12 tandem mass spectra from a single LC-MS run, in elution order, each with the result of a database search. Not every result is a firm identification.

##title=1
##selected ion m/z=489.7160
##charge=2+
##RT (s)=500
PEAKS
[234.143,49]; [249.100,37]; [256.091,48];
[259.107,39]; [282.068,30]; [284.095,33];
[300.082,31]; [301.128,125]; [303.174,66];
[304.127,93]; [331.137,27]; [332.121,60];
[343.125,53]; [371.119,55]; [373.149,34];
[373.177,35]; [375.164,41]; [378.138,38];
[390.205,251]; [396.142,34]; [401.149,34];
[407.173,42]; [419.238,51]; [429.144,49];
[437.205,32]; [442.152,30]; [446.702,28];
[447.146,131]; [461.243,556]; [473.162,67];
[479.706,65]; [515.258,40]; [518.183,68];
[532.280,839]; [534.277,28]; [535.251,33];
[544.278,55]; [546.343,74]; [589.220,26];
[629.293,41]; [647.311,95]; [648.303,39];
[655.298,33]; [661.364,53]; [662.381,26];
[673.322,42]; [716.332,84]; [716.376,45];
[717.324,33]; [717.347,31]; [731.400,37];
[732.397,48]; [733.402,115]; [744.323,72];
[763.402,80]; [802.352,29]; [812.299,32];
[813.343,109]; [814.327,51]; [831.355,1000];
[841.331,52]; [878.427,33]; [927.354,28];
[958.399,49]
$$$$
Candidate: FDSD(-18.01)AASQR (toss-up); or FDS(-18.01)DAASQR (long shot); or FD(-18.01)SDAASQR (long shot)
From protein: HLA class I histocompatibility antigen, A alpha chain (HLA-A, P04439)
Assignments, assuming the first:
y2+ 303.174
y3+ 390.205
y4+ 461.243
y5+ 532.280
y6+ 629.293
y7+ 716.332
y8+ 831.355
b4+ 447.146
b5+ 518.183
b6+ 589.220
y3-NH3+ 373.177
y5-NH3+ 515.258
y8-H2O+ 813.343
y8-NH3+ 814.327
y8-H2O++ 407.173
b3-H2O+ 332.121
SD(-18.01)A internal 256.091
DSD(-18.01)-H2O internal 282.068
DSD(-18.01) internal 300.082
DSD(-18.01)A internal 371.119

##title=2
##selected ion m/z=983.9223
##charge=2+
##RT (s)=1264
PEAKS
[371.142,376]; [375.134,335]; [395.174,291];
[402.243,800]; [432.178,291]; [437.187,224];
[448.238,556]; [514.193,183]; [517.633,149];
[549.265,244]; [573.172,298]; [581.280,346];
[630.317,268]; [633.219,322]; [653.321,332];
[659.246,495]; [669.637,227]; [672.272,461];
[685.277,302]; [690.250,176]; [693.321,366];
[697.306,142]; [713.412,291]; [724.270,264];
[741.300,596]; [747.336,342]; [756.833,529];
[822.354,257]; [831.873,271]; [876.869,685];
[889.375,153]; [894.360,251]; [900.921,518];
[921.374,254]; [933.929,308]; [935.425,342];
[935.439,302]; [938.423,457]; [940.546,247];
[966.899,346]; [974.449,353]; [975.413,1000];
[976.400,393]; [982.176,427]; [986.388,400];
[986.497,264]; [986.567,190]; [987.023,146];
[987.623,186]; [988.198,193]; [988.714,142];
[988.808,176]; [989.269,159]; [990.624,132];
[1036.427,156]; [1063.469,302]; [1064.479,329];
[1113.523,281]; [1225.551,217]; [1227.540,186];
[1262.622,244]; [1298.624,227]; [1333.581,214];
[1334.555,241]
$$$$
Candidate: VDC(+57.02)TQHYELC(+57.02)SGN(+0.98)QVR (long shot)
Assignments:
y3+ 402.243
y9+ 1063.469
y14++ 876.869
b3+ 375.134
b6+ 741.300
b6-NH3+ 724.270
precursor-NH3++ 975.413
y9+ isotope 1064.479

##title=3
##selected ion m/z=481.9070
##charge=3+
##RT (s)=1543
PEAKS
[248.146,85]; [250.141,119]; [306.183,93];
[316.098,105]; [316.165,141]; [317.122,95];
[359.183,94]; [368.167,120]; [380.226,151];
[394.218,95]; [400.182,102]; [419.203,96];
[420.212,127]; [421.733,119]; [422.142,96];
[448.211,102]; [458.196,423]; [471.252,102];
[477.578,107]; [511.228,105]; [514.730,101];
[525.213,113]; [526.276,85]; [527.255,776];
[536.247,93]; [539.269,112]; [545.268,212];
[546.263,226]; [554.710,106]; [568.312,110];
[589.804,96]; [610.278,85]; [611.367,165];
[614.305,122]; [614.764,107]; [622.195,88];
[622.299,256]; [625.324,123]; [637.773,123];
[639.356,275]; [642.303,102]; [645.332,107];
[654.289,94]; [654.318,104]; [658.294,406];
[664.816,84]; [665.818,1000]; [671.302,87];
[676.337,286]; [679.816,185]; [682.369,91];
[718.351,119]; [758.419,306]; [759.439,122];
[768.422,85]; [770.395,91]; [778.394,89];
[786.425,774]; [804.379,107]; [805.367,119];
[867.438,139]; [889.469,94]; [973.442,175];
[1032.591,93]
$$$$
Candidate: not identified

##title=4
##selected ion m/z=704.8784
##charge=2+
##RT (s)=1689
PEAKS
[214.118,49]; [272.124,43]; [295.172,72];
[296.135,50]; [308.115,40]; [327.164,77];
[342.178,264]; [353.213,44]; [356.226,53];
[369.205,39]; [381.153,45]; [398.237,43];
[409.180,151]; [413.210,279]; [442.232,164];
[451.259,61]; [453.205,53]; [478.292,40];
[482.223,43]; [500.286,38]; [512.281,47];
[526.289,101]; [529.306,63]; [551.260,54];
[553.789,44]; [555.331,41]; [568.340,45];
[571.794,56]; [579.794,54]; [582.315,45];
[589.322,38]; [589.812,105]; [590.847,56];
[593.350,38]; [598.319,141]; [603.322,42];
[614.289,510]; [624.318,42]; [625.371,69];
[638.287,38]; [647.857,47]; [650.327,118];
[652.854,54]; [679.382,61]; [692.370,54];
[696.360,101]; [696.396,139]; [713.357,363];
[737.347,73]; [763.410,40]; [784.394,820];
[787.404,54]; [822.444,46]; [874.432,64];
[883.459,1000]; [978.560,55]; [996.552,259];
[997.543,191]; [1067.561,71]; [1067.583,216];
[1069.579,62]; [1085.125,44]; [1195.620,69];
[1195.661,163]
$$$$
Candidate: NVQALVAVGDHASK (near certain)
Cleavages seen: 9 of 13
From protein: Aspartate--tRNA ligase, cytoplasmic (DARS1, P14868)
Assignments:
y4+ 442.232
y6+ 614.289
y7+ 713.357
y8+ 784.394
y9+ 883.459
y10+ 996.552
y11+ 1067.583
y12+ 1195.661
y12++ 598.319
y13++ 647.857
b2+ 214.118
b3+ 342.178
b4+ 413.210
b5+ 526.289
b6+ 625.371
b7+ 696.396
y12-H2O++ 589.322
y12-NH3++ 589.812
b7-NH3+ 679.382
b12-NH3++ 579.794
precursor-NH3++ 696.360
VGD internal 272.124
HAS internal 296.135
GDHA internal 381.153
VGDH internal 409.180

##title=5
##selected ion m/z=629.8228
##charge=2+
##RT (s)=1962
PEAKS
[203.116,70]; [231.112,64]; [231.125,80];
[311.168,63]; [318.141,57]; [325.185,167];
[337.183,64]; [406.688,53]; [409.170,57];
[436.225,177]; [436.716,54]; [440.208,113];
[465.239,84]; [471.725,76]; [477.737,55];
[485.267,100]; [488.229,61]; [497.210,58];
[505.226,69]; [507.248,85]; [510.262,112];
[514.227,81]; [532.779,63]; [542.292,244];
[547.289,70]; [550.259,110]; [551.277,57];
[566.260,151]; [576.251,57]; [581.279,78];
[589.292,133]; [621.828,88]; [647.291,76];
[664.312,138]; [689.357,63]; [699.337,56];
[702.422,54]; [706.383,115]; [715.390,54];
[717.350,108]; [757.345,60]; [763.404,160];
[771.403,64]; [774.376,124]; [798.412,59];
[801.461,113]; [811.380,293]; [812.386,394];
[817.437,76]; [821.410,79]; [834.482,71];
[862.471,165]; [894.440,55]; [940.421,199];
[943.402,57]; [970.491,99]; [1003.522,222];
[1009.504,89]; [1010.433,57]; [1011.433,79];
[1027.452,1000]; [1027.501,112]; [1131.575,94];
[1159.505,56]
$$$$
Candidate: YTPVQQGPVGVN (near certain)
Cleavages seen: 6 of 11
From protein: Filamin-A (FLNA, P21333)
Assignments:
y5+ 485.267
y6+ 542.292
y8+ 798.412
b5+ 589.292
b6+ 717.350
b7+ 774.376
b9+ 970.491
b10+ 1027.501
b6-H2O+ 699.337
b7-NH3+ 757.345
b10-H2O+ 1009.504
a6+ 689.357

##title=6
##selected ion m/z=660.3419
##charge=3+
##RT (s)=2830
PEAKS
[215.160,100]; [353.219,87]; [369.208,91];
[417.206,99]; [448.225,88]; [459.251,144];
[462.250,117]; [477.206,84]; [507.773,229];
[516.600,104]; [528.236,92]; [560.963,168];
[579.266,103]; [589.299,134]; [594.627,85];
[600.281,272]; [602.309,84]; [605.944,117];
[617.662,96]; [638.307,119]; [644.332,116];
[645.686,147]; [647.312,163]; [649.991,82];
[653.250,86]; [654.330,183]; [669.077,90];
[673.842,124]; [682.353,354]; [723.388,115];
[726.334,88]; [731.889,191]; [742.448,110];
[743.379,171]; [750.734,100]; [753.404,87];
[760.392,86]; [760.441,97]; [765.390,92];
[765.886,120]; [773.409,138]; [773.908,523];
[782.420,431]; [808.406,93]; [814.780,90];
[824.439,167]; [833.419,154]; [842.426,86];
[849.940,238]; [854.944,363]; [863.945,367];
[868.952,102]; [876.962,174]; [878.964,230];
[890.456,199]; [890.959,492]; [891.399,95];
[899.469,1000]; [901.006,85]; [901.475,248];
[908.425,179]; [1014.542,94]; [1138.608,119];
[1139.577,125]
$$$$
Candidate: QLDHPLPTVHPQVTYAY (likely)
Assignments:
y13++ 743.379
b10+ 1138.608
b12++ 682.353
b13++ 731.889
b14++ 782.420
b15++ 863.945
b16++ 899.469
y6-H2O+ 726.334
b4-NH3+ 477.206
b12-NH3++ 673.842
b13-NH3++ 723.388
b14-H2O++ 773.409
b14-NH3++ 773.908
b15-H2O++ 854.944
b16-H2O++ 890.456
b16-NH3++ 890.959
precursor-H2O+++ 654.330
PQVTY internal 589.299

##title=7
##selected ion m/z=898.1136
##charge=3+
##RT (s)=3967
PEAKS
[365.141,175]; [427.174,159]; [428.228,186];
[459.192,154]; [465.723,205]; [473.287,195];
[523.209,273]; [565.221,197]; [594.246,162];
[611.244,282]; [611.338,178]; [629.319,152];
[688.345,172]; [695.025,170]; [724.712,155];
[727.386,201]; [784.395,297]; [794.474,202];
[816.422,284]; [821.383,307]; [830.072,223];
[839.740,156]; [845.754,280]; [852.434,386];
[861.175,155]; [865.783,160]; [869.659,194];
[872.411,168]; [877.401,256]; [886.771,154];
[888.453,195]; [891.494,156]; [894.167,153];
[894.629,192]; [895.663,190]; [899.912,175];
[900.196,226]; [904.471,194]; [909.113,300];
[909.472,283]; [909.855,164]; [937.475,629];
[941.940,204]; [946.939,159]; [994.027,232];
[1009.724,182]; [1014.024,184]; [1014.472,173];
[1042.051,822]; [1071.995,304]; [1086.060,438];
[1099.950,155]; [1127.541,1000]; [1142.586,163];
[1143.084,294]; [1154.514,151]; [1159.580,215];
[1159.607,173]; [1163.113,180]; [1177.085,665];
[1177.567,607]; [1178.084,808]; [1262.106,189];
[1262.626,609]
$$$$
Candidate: SASYNSPIGLYSTSNIQDALHGQLR (toss-up)
Assignments:
y4+ 473.287
y7+ 794.474
y8+ 909.472
y19++ 1042.051
y21++ 1142.586
b5+ 523.209
b9+ 877.401
y8-H2O+ 891.494
y21++ isotope 1143.084

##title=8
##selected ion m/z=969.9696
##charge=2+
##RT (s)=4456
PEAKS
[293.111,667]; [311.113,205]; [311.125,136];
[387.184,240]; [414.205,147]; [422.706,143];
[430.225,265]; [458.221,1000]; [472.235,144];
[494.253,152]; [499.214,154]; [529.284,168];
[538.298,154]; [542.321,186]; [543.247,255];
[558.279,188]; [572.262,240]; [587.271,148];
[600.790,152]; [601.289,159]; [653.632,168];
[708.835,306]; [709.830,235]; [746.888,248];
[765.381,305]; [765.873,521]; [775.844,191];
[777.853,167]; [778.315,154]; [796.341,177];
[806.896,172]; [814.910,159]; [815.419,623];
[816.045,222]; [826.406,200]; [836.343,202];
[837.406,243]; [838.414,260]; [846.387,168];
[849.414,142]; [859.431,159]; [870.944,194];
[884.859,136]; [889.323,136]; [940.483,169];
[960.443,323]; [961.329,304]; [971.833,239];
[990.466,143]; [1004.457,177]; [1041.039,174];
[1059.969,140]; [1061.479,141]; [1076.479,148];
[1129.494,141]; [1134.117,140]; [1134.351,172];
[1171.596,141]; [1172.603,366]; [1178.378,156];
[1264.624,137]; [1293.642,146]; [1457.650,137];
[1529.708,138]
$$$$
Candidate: VGETAPPNAYTVTDLVEY (very likely)
Cleavages seen: 5 of 17
From protein: Dolichyl-diphosphooligosaccharide--protein glycosyltransferase 48 kDa subunit (DDOST, P39656)
Assignments:
y2+ 311.125
y7+ 838.414
b4+ 387.184
b5+ 458.221
b9+ 837.406
y2-H2O+ 293.111
a5+ 430.225

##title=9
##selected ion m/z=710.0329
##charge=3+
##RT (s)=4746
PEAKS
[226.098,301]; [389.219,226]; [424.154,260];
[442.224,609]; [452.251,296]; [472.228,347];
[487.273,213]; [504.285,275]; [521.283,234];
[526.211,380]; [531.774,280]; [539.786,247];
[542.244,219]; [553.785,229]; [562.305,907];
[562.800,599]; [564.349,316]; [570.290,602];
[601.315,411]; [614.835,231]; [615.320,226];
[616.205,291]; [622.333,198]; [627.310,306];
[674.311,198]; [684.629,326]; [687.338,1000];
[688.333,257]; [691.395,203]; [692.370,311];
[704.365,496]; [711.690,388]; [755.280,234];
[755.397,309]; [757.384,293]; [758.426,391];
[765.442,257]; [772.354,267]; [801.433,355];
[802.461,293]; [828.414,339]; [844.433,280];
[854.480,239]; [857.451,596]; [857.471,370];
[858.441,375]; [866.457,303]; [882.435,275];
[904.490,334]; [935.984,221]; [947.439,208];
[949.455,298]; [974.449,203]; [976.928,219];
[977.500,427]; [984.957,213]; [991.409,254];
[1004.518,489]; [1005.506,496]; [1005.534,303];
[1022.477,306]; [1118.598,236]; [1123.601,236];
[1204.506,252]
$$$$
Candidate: HVSLPSFNQLFGLSDPVN(+0.98)R (likely)
Assignments:
y3+ 389.219
y6+ 688.333
y8+ 858.441
y9+ 1005.506
y10+ 1118.598
b10+ 1123.601
b10++ 562.305
b18++ 977.500
y11-NH3++ 615.320
b10-NH3++ 553.785
b14-H2O++ 755.397
precursor-NH3+++ 704.365

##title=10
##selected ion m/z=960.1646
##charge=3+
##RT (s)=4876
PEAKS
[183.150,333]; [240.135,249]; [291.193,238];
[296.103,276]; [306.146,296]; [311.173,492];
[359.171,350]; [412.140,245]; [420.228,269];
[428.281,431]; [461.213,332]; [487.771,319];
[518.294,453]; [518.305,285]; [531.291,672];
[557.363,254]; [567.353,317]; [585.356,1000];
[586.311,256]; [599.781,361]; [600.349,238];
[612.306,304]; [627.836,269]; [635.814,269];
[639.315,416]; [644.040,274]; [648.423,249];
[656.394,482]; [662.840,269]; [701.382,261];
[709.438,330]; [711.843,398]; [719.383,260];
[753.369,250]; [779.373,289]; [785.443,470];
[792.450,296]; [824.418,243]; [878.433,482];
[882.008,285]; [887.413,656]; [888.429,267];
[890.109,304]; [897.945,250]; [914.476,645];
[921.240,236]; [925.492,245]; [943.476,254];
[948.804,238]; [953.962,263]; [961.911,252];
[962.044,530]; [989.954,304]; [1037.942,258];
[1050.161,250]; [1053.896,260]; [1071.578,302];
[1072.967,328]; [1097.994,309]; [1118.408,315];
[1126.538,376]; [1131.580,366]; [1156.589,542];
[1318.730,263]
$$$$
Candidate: GLVPMGGVMSGAVPAAAAQEAVEEDIPIAK (toss-up)
Assignments:
y4+ 428.281
y6+ 656.394
y7+ 785.443
y8+ 914.476
b7+ 612.306
b13+ 1156.589
y12-NH3++ 662.840
b9-H2O+ 824.418

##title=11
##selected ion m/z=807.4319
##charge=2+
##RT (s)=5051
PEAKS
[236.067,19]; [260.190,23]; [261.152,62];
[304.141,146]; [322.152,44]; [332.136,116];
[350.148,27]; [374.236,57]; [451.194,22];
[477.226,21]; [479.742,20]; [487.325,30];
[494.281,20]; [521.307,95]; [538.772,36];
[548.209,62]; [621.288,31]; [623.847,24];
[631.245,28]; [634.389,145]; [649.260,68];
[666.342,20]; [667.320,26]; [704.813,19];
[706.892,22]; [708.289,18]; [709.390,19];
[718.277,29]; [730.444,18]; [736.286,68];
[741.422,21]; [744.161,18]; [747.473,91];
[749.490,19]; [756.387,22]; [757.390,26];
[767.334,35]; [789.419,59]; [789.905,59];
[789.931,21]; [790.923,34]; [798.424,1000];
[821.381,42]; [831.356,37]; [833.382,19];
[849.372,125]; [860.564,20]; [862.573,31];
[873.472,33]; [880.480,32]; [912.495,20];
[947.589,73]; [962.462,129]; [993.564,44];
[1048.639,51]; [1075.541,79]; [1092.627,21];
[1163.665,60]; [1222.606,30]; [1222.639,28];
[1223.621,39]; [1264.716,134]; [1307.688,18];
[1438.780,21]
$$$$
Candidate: W(+15.99)FTDTSIILFLNK (likely)
Assignments:
y2+ 261.152
y3+ 374.236
y4+ 521.307
y5+ 634.389
y6+ 747.473
y7+ 860.564
y8+ 947.589
y9+ 1048.639
y10+ 1163.665
y11+ 1264.716
b2+ 350.148
b3+ 451.194
y6-NH3+ 730.444
y11-H2O++ 623.847
b2-H2O+ 332.136
b4-H2O+ 548.209
b5-H2O+ 649.260
b6-H2O+ 736.286
b7-H2O+ 849.372
b8-H2O+ 962.462
b9-H2O+ 1075.541
b10-H2O+ 1222.606
a2+ 322.152
precursor-H2O++ 798.424
IILF internal 487.325

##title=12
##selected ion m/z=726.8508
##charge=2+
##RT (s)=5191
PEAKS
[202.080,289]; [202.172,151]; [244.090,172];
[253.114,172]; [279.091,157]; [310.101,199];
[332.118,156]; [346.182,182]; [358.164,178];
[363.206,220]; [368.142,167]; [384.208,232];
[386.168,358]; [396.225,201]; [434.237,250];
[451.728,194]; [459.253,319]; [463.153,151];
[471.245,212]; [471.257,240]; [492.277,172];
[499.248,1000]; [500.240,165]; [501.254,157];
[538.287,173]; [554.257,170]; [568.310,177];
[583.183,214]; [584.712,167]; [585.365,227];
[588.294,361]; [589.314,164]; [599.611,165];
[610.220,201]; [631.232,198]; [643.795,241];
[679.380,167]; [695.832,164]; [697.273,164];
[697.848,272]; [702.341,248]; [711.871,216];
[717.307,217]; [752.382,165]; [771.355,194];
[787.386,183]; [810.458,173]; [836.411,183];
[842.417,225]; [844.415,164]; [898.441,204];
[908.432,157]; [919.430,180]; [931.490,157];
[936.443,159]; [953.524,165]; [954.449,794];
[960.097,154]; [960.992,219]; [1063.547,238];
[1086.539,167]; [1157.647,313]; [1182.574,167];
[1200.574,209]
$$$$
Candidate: DGVGGLPTFLENSF (likely)
Assignments:
y2+ 253.114
y8+ 954.449
b5+ 386.168
b6+ 499.248
b9+ 844.415
b11+ 1086.539
b12+ 1200.574
y8-H2O+ 936.443
b12-H2O+ 1182.574
PTFLE internal 588.294
PTFLEN internal 702.341

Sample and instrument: The sample analysed here came from Homo sapiens. Conditions of this sample: material: esophagogastric junction tissue. Digest: trypsin. Source instrument: autoflex.